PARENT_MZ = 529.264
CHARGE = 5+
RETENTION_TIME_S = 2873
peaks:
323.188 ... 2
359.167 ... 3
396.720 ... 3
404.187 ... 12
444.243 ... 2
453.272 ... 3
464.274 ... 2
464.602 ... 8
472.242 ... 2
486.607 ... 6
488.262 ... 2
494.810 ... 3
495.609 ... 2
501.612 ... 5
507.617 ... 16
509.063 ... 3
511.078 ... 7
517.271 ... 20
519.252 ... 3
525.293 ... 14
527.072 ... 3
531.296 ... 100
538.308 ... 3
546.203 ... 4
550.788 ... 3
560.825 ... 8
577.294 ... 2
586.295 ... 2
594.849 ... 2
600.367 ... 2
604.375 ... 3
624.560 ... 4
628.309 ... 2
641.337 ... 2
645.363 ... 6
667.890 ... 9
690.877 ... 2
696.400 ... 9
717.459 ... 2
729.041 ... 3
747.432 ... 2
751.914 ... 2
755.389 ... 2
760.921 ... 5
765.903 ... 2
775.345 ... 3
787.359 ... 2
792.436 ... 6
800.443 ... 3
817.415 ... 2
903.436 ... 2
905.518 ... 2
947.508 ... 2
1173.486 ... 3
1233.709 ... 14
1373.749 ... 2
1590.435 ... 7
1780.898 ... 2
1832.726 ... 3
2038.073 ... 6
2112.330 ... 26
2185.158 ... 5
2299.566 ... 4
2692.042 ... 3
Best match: [Acetyl]-SQAEFEKAAEEVKHLKTKPADDE
Posterior probability: 90%
PTMs: acetylation on the N-terminus
Molecular formula: C114H180N30O42
Monoisotopic mass: 2641.2871 Da
Explained intensity: 5%
Bond coverage: 9 of 22
Protein match: Acyl-CoA-binding protein (Cadr_000006694, A0A5N4E7I5)
Position in protein: 2-24
Measured neutral mass: 2641.284 Da
Order taken from the database: S1-E4, F5-K7, A8-E10, H14-L15, T17-K18, P19-E23
Fragment annotation: 546.203 (y5), 577.294 (y10++), 641.337 (y11++), 690.877 (y12++), 729.041 (y19+++), 755.389 (y13++), 775.345 (y7), 903.436 (y8), 1780.898 (y16)

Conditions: The origin of the sample is Camelus dromedarius. Supraoptic nucleus extracted in aqueous 2,5-dihydroxybenzoic acid; extracts pooled by season, fractionated on C18 HPLC (HFBA) every 2 min; selected fractions analysed by nano-LC (PepMap C18, formic acid/acetonitrile) MS/MS on Bruker Impact HD with CaptiveSpray. The analysis was done without digesting the sample with a protease. Analysis was carried out on impact HD.